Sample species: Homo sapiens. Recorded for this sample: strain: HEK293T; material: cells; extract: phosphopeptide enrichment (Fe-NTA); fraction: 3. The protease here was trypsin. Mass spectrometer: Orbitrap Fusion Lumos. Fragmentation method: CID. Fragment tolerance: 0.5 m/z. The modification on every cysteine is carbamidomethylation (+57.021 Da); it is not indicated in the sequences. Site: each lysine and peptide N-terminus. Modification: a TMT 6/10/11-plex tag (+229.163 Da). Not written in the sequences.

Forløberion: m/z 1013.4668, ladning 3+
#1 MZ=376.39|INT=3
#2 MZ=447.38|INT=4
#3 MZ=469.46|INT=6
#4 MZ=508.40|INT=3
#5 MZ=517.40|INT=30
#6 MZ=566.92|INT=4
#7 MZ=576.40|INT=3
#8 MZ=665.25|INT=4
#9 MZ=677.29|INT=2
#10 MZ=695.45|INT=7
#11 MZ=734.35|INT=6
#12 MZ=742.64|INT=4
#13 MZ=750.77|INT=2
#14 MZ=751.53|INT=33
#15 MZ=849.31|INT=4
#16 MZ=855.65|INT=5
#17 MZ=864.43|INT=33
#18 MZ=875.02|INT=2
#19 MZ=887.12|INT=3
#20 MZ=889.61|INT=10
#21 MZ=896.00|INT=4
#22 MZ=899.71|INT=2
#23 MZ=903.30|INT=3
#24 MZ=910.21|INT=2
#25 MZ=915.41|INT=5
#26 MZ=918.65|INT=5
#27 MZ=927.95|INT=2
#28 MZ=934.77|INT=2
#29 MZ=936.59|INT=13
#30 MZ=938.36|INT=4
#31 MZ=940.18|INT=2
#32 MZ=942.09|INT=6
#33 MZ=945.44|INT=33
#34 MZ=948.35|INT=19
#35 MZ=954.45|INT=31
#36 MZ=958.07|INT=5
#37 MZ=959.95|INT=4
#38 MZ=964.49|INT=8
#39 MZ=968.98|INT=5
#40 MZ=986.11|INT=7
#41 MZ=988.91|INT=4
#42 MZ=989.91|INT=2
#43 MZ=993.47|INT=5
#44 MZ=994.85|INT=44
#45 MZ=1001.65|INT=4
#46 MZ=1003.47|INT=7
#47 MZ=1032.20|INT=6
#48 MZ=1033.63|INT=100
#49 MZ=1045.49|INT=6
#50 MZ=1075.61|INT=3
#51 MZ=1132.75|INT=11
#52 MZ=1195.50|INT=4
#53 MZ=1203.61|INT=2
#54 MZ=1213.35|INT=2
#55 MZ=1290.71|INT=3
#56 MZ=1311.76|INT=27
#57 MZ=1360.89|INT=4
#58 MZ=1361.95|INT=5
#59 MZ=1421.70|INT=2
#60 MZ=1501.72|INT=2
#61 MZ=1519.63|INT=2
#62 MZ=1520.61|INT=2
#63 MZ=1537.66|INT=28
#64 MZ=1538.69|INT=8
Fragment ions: y1 at 376.39 | y2 at 447.38 | y3 at 576.40 | y7 at 936.59 | y8 at 1033.63 | y8²⁺ at 517.40 | y9²⁺ at 566.92 | y10 at 1203.61 | y11 at 1290.71 | y13 at 1501.72 | y13²⁺ at 751.53 | y15²⁺ at 864.43 | y18²⁺ at 1032.20 | y19²⁺ at 1075.61 | b6 at 889.61 | b10 at 1311.76 | b12 at 1537.66 | b14²⁺ at 875.02 | b8-H3PO4 at 1045.49 | b17-H2O²⁺ at 994.85 | y17²⁺ or a7 at 948.35 | b12 iso1 at 1538.69
Suggested sequence: QENSSNSS[Phospho]PAPEPNSAVPSDGTEAK [leaning, 75%] / QENSSNS[Phospho]SPAPEPNSAVPSDGTEAK [doubtful, 15%] / QENS[Phospho]SNSSPAPEPNSAVPSDGTEAK [doubtful, 5%] / QENSS[Phospho]NSSPAPEPNSAVPSDGTEAK [doubtful, 5%]
Protein: B-cell CLL/lymphoma 7 protein family member A (BCL7A, Q4VC05)
Observed mass: 3037.379 Da